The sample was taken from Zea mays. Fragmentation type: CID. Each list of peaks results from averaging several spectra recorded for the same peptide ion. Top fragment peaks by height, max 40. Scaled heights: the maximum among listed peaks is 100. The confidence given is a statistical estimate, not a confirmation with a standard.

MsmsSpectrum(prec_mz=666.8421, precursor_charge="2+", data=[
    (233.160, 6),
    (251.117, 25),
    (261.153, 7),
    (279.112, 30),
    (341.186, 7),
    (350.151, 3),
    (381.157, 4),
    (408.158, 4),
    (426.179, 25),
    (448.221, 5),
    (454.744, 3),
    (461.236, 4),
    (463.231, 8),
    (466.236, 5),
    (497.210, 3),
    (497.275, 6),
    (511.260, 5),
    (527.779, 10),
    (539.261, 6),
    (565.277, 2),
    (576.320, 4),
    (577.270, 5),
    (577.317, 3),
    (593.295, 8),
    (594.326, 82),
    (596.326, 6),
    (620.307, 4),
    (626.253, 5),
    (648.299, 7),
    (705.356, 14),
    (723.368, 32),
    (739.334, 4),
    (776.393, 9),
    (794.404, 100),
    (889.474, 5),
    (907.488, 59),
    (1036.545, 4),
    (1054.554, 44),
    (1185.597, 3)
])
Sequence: FMFIAEPGVGHK
Probability: 99%
Calculated monoisotopic mass: 1331.6696 Da
Explained intensity: 90%
Cleavages seen: 8 of 11
Order taken from the database: G8-V9, G10-K12
Ion assignments: 233.160: int FI-28, 251.117: a2, 261.153: int FI, 279.112: b2, 341.186: y3, 426.179: b3, 448.221: int PGVGH, 461.236: int FIAE, 463.231: int MFIA, 497.275: y5, 511.260: a4, 527.779: y10(2+), 539.261: b4, 593.295: y11(2+), 594.326: y6, 705.356: y7-18, 723.368: y7, 739.334: b6, 776.393: y8-18, 794.404: y8, 889.474: y9-18, 907.488: y9, 1036.545: y10-18, 1054.554: y10, 1185.597: y11